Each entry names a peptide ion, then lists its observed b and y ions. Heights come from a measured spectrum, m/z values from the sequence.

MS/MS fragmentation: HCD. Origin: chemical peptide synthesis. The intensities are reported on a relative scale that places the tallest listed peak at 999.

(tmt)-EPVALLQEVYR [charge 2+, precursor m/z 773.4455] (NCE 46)
* m/z 175.1190 intensidad 599 "y1"
* m/z 338.1823 intensidad 150 "y2"
* m/z 359.2128 intensidad 999 "b1"
* m/z 437.2507 intensidad 250 "y3"
* m/z 456.2656 intensidad 210 "b2"
* m/z 555.3340 intensidad 370 "b3"
* m/z 566.2933 intensidad 80 "y4"
* m/z 626.3711 intensidad 869 "b4"
* m/z 694.3519 intensidad 90 "y5"
* m/z 739.4551 intensidad 589 "b5"
* m/z 807.4359 intensidad 90 "y6"
* m/z 852.5392 intensidad 170 "b6"
* m/z 920.5200 intensidad 90 "y7"
* m/z 980.5978 intensidad 50 "b7"
* m/z 991.5571 intensidad 140 "y8"
* m/z 1090.6255 intensidad 50 "y9"
* m/z 1109.6404 intensidad 30 "b8"
* m/z 1187.6783 intensidad 340 "y10"
* m/z 1371.7721 intensidad 20 "b10"

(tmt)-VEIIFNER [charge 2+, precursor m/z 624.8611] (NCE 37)
* m/z 175.1190 intensidad 769 "y1"
* m/z 304.1616 intensidad 100 "y2"
* m/z 329.2386 intensidad 280 "b1"
* m/z 418.2045 intensidad 60 "y3"
* m/z 458.2812 intensidad 719 "b2"
* m/z 565.2729 intensidad 140 "y4"
* m/z 571.3653 intensidad 999 "b3"
* m/z 678.3569 intensidad 180 "y5"
* m/z 684.4493 intensidad 979 "b4"
* m/z 791.4410 intensidad 400 "y6"
* m/z 831.5178 intensidad 320 "b5"
* m/z 920.4836 intensidad 609 "y7"
* m/z 945.5607 intensidad 180 "b6"
* m/z 1074.6033 intensidad 270 "b7"

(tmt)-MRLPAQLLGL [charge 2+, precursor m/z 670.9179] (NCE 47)
* m/z 132.1019 intensidad 214 "y1"
* m/z 189.1234 intensidad 214 "y2"
* m/z 302.2074 intensidad 61 "y3"
* m/z 361.2107 intensidad 143 "b1"
* m/z 399.7465 intensidad 265 "b5 2+"
* m/z 463.7758 intensidad 999 "b6 2+"
* m/z 517.3118 intensidad 285 "b2"
* m/z 520.3178 intensidad 112 "b7 2+"
* m/z 576.8599 intensidad 10 "b8 2+"
* m/z 630.3959 intensidad 71 "b3"
* m/z 711.4399 intensidad 41 "y7"
* m/z 727.4486 intensidad 31 "b4"
* m/z 798.4857 intensidad 306 "b5"
* m/z 926.5443 intensidad 326 "b6"
* m/z 1039.6284 intensidad 31 "b7"

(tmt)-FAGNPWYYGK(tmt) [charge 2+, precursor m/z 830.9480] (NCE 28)
* m/z 376.2757 intensidad 333 "y1"
* m/z 377.2386 intensidad 333 "b1"
* m/z 433.2972 intensidad 333 "y2"
* m/z 448.2757 intensidad 333 "b2"
* m/z 596.3605 intensidad 666 "y3"
* m/z 619.3401 intensidad 999 "b4"
* m/z 759.4238 intensidad 333 "y4"
* m/z 1042.5559 intensidad 999 "y6"

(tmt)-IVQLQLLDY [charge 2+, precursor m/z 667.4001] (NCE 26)
* m/z 182.0812 intensidad 140 "y1"
* m/z 297.1081 intensidad 290 "y2"
* m/z 343.2543 intensidad 20 "b1"
* m/z 410.1922 intensidad 100 "y3"
* m/z 442.3227 intensidad 80 "b2"
* m/z 523.2762 intensidad 40 "y4"
* m/z 570.3813 intensidad 410 "b3"
* m/z 683.4653 intensidad 270 "b4"
* m/z 811.5239 intensidad 999 "b5"
* m/z 924.6080 intensidad 629 "b6"
* m/z 1037.6920 intensidad 200 "b7"
* m/z 1152.7190 intensidad 100 "b8"

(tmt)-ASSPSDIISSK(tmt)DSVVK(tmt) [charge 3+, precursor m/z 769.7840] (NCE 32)
* m/z 301.2073 intensidad 340 "b1"
* m/z 376.2757 intensidad 639 "y1"
* m/z 388.2393 intensidad 240 "b2"
* m/z 475.2714 intensidad 410 "b3"
* m/z 475.3441 intensidad 290 "y2"
* m/z 567.3683 intensidad 130 "y6 2+"
* m/z 574.4125 intensidad 90 "y3"
* m/z 610.8843 intensidad 230 "y7 2+"
* m/z 654.4004 intensidad 400 "y8 2+"
* m/z 661.4446 intensidad 709 "y4"
* m/z 710.9424 intensidad 190 "y9 2+"
* m/z 766.4402 intensidad 280 "b11 2+"
* m/z 767.4844 intensidad 999 "y10 2+"
* m/z 774.3831 intensidad 889 "b6"
* m/z 776.4716 intensidad 240 "y5"
* m/z 823.9537 intensidad 949 "b12 2+"
* m/z 867.4697 intensidad 220 "b13 2+"
* m/z 887.4672 intensidad 280 "b7"
* m/z 917.0403 intensidad 749 "y13 2+"
* m/z 960.5563 intensidad 240 "y14 2+"
* m/z 966.5381 intensidad 400 "b15 2+"
* m/z 1000.5513 intensidad 210 "b8"
* m/z 1004.0723 intensidad 480 "y15 2+"
* m/z 1087.5833 intensidad 50 "b9"
* m/z 1307.7935 intensidad 140 "y8"
* m/z 1420.8776 intensidad 40 "y9"

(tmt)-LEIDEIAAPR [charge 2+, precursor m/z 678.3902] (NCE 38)
* m/z 175.1190 intensidad 250 "y1"
* m/z 272.1717 intensidad 340 "y2"
* m/z 343.2088 intensidad 120 "y3"
* m/z 343.2543 intensidad 350 "b1"
* m/z 414.2459 intensidad 140 "y4"
* m/z 472.2969 intensidad 440 "b2"
* m/z 527.3300 intensidad 430 "y5"
* m/z 585.3809 intensidad 160 "b3"
* m/z 656.3726 intensidad 779 "y6"
* m/z 700.4079 intensidad 729 "b4"
* m/z 771.3995 intensidad 150 "y7"
* m/z 829.4504 intensidad 999 "b5"
* m/z 884.4836 intensidad 290 "y8"
* m/z 942.5345 intensidad 350 "b6"
* m/z 1013.5717 intensidad 689 "b7"
* m/z 1084.6088 intensidad 190 "b8"

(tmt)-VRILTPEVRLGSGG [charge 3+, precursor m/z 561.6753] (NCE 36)
* m/z 133.0608 intensidad 220 "y2"
* m/z 220.0928 intensidad 130 "y3"
* m/z 243.1735 intensidad 410 "b2 2+"
* m/z 277.1143 intensidad 30 "y4"
* m/z 299.7155 intensidad 80 "b3 2+"
* m/z 329.2386 intensidad 50 "b1"
* m/z 356.2576 intensidad 210 "b4 2+"
* m/z 390.1983 intensidad 50 "y5"
* m/z 406.7814 intensidad 380 "b5 2+"
* m/z 436.2352 intensidad 549 "y9 2+"
* m/z 455.3078 intensidad 20 "b6 2+"
* m/z 485.3397 intensidad 20 "b2"
* m/z 486.7591 intensidad 40 "y10 2+"
* m/z 519.8291 intensidad 889 "b7 2+"
* m/z 546.2994 intensidad 90 "y6"
* m/z 569.3633 intensidad 190 "b8 2+"
* m/z 645.3679 intensidad 739 "y7"
* m/z 647.4139 intensidad 30 "b9 2+"
* m/z 711.5079 intensidad 30 "b4"
* m/z 774.4105 intensidad 200 "y8"
* m/z 812.5555 intensidad 60 "b5"
* m/z 871.4632 intensidad 999 "y9"
* m/z 972.5109 intensidad 160 "y10"
* m/z 1038.6509 intensidad 20 "b7"
* m/z 1085.5950 intensidad 70 "y11"
* m/z 1198.6790 intensidad 50 "y12"

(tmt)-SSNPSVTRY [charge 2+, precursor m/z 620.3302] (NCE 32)
* m/z 182.0812 intensidad 40 "y1"
* m/z 317.2022 intensidad 180 "b1"
* m/z 338.1823 intensidad 40 "y2"
* m/z 404.2343 intensidad 140 "b2"
* m/z 439.2299 intensidad 70 "y3"
* m/z 518.2772 intensidad 659 "b3"
* m/z 529.7932 intensidad 999 "b8 2+"
* m/z 538.2984 intensidad 210 "y4"
* m/z 615.3300 intensidad 40 "b4"
* m/z 625.3304 intensidad 50 "y5"
* m/z 702.3620 intensidad 500 "b5"
* m/z 722.3832 intensidad 519 "y6"
* m/z 801.4304 intensidad 609 "b6"
* m/z 836.4261 intensidad 220 "y7"
* m/z 902.4781 intensidad 280 "b7"
* m/z 923.4581 intensidad 330 "y8"

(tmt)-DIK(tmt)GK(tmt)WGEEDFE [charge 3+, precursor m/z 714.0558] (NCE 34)
* m/z 148.0604 intensidad 272 "y1"
* m/z 295.1288 intensidad 227 "y2"
* m/z 345.1971 intensidad 999 "b1"
* m/z 408.2732 intensidad 182 "b3 2+"
* m/z 436.7839 intensidad 91 "b4 2+"
* m/z 458.2812 intensidad 136 "b2"
* m/z 736.9633 intensidad 45 "b7 2+"
* m/z 801.4846 intensidad 136 "b8 2+"
* m/z 815.5391 intensidad 91 "b3"
* m/z 841.9431 intensidad 91 "y10 2+"
* m/z 866.0059 intensidad 136 "b9 2+"
* m/z 898.4852 intensidad 318 "y11 2+"
* m/z 923.5193 intensidad 363 "b10 2+"
* m/z 1325.6211 intensidad 45 "y9"

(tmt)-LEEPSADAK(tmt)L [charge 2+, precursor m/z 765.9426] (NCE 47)
* m/z 343.2543 intensidad 869 "b1"
* m/z 472.2969 intensidad 999 "b2"
* m/z 489.3598 intensidad 200 "y2"
* m/z 560.3969 intensidad 420 "y3"
* m/z 601.3395 intensidad 430 "b3"
* m/z 675.4238 intensidad 70 "y4"
* m/z 698.3922 intensidad 50 "b4"
* m/z 746.4610 intensidad 30 "y5"
* m/z 785.4243 intensidad 60 "b5"
* m/z 833.4930 intensidad 40 "y6"
* m/z 856.4614 intensidad 30 "b6"
* m/z 930.5458 intensidad 100 "y7"
* m/z 971.4883 intensidad 140 "b7"
* m/z 1042.5254 intensidad 30 "b8"
* m/z 1059.5884 intensidad 20 "y8"

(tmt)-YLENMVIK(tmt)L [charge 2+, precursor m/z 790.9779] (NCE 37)
* m/z 393.2336 intensidad 999 "b1"
* m/z 489.3598 intensidad 819 "y2"
* m/z 506.3176 intensidad 490 "b2"
* m/z 602.4438 intensidad 549 "y3"
* m/z 635.3602 intensidad 539 "b3"
* m/z 701.5123 intensidad 320 "y4"
* m/z 725.4306 intensidad 559 "b8 2+"
* m/z 749.4031 intensidad 589 "b4"
* m/z 832.5527 intensidad 180 "y5"
* m/z 880.4436 intensidad 609 "b5"
* m/z 946.5957 intensidad 270 "y6"
* m/z 979.5120 intensidad 679 "b6"
* m/z 1075.6383 intensidad 290 "y7"
* m/z 1092.5961 intensidad 380 "b7"
* m/z 1188.7223 intensidad 290 "y8"